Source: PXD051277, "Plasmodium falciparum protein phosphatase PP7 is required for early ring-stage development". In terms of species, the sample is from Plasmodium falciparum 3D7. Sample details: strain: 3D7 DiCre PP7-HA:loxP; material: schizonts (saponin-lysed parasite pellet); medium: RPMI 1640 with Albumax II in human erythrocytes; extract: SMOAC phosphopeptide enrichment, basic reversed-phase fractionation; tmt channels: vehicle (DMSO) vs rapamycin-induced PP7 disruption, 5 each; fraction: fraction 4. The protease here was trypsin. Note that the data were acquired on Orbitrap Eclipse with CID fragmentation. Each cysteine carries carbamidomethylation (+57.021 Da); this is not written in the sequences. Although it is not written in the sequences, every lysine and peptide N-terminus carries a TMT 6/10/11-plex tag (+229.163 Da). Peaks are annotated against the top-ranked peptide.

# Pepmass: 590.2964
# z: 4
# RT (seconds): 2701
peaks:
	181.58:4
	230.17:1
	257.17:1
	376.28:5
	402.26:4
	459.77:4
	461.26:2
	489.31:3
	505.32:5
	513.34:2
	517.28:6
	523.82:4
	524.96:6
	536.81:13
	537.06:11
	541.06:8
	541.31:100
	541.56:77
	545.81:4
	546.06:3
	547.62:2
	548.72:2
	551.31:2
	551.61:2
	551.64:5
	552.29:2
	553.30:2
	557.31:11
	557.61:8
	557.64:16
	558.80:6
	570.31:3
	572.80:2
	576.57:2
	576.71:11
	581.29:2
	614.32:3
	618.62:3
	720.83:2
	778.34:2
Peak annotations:
y1: 376.28
y2: 505.32
y4^2: 489.31
y5^2: 572.80
y7^2: 720.83
y8^2: 778.34
b3^2: 402.26
b4^2: 459.77
b5^2: 517.28
b9^3: 618.62
y5-H3PO4^2: 523.82
y6-H3PO4^2: 614.32
b6-H3PO4^2: 558.80
cleaved tag: 230.17
Candidate sequences:
1) TKDDDT(ph)S(ph)KDEK (0.90)
Modified residues: phosphorylation on T6 and phosphorylation on S7
Chemical formula: C82[13C]16H166N18[15N]4O39P2
Mass error: -0.5 ppm
Share of listed intensity explained: 14%
Protein: Ran-specific GTPase-activating protein 1, putative (PF3D7_0419600, Q76NN6)
Organism: Plasmodium falciparum
Order not fixed by the main ion series: T1-D3, K8-D9